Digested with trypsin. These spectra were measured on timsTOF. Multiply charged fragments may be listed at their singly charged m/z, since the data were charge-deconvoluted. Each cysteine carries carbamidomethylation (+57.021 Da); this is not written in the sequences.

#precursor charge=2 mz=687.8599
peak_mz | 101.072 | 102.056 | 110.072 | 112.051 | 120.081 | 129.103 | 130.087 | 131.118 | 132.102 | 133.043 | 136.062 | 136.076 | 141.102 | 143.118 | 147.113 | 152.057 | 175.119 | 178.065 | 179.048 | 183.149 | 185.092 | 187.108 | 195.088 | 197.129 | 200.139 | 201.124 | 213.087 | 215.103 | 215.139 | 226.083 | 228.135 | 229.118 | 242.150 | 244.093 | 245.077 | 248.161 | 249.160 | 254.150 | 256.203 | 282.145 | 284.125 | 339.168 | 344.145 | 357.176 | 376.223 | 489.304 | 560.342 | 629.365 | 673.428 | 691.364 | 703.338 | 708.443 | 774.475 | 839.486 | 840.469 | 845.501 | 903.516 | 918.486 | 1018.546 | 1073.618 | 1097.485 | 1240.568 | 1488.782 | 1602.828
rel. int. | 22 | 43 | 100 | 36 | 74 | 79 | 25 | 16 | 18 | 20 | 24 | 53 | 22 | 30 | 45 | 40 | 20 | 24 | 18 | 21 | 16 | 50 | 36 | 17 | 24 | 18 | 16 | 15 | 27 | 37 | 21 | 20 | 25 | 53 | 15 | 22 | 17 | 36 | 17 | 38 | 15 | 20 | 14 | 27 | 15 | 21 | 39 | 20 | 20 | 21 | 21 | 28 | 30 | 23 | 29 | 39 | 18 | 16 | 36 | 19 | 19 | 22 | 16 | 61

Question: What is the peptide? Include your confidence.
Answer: ENLDETIALQTK
Est. probability: 99%

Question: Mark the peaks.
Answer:
- 101.07: Q immonium
- 102.06: a1
- 129.10: y1-H2O
- 130.09: y1-NH3
- 147.11: y1
- 226.08: b2-H2O
- 244.09: b2
- 248.16: y2
- 339.17: b3-H2O
- 357.18: b3
- 376.22: y3
- 489.30: y4
- 560.34: y5
- 673.43: y6
- 774.48: y7
- 903.52: y8
- 1018.55: y9